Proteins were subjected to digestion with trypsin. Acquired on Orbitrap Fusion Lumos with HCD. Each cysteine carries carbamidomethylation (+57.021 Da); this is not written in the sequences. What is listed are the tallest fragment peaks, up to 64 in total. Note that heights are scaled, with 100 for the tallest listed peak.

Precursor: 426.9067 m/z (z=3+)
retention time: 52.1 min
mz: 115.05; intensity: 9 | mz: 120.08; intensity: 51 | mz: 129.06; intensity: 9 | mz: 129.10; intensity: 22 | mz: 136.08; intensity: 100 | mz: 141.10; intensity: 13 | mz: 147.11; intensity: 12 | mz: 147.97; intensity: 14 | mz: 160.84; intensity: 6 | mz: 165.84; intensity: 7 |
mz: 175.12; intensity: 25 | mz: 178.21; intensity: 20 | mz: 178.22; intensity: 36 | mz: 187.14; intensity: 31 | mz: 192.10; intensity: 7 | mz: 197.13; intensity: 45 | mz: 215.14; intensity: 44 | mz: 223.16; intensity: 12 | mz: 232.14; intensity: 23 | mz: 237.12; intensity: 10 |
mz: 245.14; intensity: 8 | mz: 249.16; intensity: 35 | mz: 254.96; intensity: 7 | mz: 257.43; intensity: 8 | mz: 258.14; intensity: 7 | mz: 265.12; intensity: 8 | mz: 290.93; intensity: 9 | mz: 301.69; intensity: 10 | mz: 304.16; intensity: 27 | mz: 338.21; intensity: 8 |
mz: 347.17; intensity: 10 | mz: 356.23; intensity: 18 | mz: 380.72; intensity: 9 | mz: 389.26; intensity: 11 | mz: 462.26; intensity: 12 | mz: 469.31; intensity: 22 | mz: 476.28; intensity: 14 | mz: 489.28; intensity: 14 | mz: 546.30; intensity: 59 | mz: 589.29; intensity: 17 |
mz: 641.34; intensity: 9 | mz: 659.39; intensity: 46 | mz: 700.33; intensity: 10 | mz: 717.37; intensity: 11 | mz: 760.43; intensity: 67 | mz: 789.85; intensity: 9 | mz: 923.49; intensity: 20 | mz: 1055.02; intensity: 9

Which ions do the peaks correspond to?
imm(Y) = 136.08 | y1 = 175.12 | a2 = 215.14 | YT-CO internal = 237.12 | YT internal = 265.12 | y2 = 304.16 | y5++ = 380.72 | y6++ = 462.26 | y3 = 546.30 | y4 = 659.39 | y5 = 760.43 | y6 = 923.49

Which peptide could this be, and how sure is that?
EIIYTLK[GG]ER
Assignment confidence: very strong

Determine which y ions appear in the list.
y1, y2, y3, y4, y5 and y6.